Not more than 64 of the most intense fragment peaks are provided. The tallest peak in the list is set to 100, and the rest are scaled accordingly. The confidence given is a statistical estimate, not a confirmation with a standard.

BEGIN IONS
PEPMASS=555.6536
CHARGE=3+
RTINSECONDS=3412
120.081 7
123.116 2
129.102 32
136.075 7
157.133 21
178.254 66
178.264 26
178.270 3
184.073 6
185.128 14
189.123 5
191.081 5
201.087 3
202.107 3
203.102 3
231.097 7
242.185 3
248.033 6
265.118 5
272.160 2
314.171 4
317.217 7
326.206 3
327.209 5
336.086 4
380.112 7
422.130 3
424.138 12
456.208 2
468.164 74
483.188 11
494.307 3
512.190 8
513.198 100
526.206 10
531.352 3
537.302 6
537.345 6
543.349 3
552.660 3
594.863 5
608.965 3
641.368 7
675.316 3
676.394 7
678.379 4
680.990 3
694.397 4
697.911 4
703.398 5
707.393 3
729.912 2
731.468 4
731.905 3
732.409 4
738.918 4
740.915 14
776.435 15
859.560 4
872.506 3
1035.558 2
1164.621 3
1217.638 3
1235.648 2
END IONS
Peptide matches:
- LAEYTEVKTVTIKLG (prob. 0.99)
Calculated monoisotopic mass: 1663.9396 Da
Error: -0.4 ppm
Share of listed intensity explained: 21%
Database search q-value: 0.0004
Protein match: Retinaldehyde dehydrogenase 3 (ALDH1A3, P47895)
Location: 494-508
Protein's organism: Homo sapiens
Order not shown by the fragments: T5-V7, T9-V10, L14-G15
What each peak is: Imm-Y at 136.075 | a2+ at 157.133 | b2+ at 185.128 | y2+ at 189.123 | b3+ at 314.171 | y3+ at 317.217 | y5+ at 531.352 | y11++ at 594.863 | y12++ at 676.394 | b13-H2O++ at 729.912 | y7+ at 731.468 | y13-H2O++ at 731.905 | y13-NH3++ at 732.409 | b13++ at 738.918 | y13++ at 740.915 | y14++ at 776.435 | y8+ at 859.560 | b11-H2O+ at 1217.638 | b11+ at 1235.648

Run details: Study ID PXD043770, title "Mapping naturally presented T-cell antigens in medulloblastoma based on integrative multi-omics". Taxonomy: Homo sapiens. Conditions of this sample: material: brain tumor tissue; clinical group: medulloblastoma; extract: HLA class II immunoprecipitation (Tü39 and L243). Proteolytic digestion was not part of the sample preparation. The measurements used Orbitrap Fusion Lumos as the mass spectrometer and HCD for fragmentation.